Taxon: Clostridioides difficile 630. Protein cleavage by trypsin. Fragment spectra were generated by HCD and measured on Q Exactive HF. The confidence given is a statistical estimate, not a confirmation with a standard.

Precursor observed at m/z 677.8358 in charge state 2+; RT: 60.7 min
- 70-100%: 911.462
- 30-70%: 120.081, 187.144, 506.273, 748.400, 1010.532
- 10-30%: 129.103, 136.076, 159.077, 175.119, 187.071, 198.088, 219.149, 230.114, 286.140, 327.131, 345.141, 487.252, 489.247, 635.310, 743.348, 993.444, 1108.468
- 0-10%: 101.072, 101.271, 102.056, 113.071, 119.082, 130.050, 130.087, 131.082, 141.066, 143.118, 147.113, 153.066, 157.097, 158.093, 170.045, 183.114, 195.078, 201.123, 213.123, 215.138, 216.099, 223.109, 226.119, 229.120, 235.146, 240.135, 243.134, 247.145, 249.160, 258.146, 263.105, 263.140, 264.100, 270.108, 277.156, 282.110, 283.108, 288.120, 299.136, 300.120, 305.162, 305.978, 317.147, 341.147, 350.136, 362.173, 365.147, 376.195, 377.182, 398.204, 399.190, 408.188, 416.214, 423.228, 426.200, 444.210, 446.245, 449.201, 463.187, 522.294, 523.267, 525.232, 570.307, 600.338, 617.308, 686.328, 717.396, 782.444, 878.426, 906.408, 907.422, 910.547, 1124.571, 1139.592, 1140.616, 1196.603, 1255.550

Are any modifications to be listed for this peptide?
No modifications to list.

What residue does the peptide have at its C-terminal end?
Arginine, written R.

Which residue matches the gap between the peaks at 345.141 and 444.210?
The spacing comes out at 99.069. That corresponds to valine (V), residue mass 99.068.

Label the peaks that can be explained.
175.119,y1
506.273,y4
635.310,y5
748.400,y6
911.462,y7
1010.532,y8
1196.603,y10
159.077,b2
216.099,b3
345.141,b4
444.210,b5
158.093,y1-NH3
305.162,y2-NH3
489.247,y4-NH3
617.308,y5-H2O
141.066,b2-H2O
198.088,b3-H2O
327.131,b4-H2O
426.200,b5-H2O
131.082,a2
317.147,a4
416.214,a5
187.071,internal GE
201.123,internal EV-CO
215.138,internal LE-CO
229.120,internal EV
235.146,internal VY-CO
243.134,internal LE
249.160,internal YL-CO
263.140,internal VY
270.108,internal TGE-H2O
277.156,internal YL
286.140,internal GEV
288.120,internal TGE
102.056,imm E
120.081,imm F
136.076,imm Y

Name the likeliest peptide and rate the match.
GTGEVYLEPSFR
Conf.: 0.99
Apparently also in the isolation window: VFDSYGYFGSGR, charge 2, m/z 677.81; its peaks: b2 247.145, b3 362.173, y4 376.195, b4 449.201, y5 523.267, y6 686.328, y7 743.348, y8 906.408, y9 993.444, y10 1108.468